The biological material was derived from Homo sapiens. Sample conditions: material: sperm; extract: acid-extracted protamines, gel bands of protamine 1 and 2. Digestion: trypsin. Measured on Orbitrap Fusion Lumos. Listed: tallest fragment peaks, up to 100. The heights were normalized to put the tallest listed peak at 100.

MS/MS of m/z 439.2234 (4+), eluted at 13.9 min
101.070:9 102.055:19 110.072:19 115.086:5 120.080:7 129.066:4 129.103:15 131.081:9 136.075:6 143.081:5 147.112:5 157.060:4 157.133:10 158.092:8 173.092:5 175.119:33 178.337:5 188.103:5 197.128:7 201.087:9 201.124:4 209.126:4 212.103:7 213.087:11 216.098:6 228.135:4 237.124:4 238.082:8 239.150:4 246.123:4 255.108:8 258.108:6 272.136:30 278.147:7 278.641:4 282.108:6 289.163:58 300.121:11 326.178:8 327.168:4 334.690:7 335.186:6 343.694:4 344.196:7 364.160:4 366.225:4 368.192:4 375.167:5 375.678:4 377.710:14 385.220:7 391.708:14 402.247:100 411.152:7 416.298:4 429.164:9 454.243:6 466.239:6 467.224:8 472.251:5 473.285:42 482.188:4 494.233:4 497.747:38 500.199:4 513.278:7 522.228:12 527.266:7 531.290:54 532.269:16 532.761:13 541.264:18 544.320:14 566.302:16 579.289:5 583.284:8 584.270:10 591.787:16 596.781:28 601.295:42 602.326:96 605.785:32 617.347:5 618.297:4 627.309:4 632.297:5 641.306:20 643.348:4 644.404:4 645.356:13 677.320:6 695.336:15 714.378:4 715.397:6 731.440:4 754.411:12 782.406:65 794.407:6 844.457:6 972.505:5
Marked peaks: y1 = 175.119, y2 = 289.163, y3 = 402.247, y4 = 473.285, y5 = 544.320, b5 = 645.356, b6 = 782.406, b6++ = 391.708, b8++ = 497.747, b9++ = 541.264, b10++ = 605.785, b11++ = 641.306, b14+++ = 527.266, y1-NH3 = 158.092, y2-NH3 = 272.136, y3-NH3 = 385.220, y12-NH3++ = 677.320, b2-NH3 = 239.150, b2-NH3++ = 120.080, b3-H2O = 366.225, b10-H2O++ = 596.781, b11-H2O++ = 632.297, a6 = 754.411, int(AA-CO) = 115.086, int(AA) = 143.081, int(EA-CO) = 173.092, int(EA) = 201.087, int(PD) = 213.087, int(IN) = 228.135, int(PDS-H2O) = 282.108, int(PDS) = 300.121, int(PDSE) = 429.164, int(PDSEA) = 500.199, imm(Q) = 101.070, imm(E) = 102.055, imm(H) = 110.072
Best hit: VRQNFHPDSEAAINR
Reliability: secure
Mods: none
Precursor mass error: -0.6 ppm
Matched intensity: 53%
Bonds covered: 9 of 14
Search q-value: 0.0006
Protein: Ferritin, mitochondrial (FTMT, Q8N4E7)
Taxon: Homo sapiens
Observed mass: 1752.864 Da
Order not shown by the fragments: V1-F5, P7-D8
Probably co-isolated: NTKQEIAEINR, 3+, precursor 439.24. Ions: b2 = 216.098, b3 = 344.196, b4 = 472.251, y4 = 531.290, b5 = 601.295, y5 = 602.326, b6 = 714.378, y7 = 844.457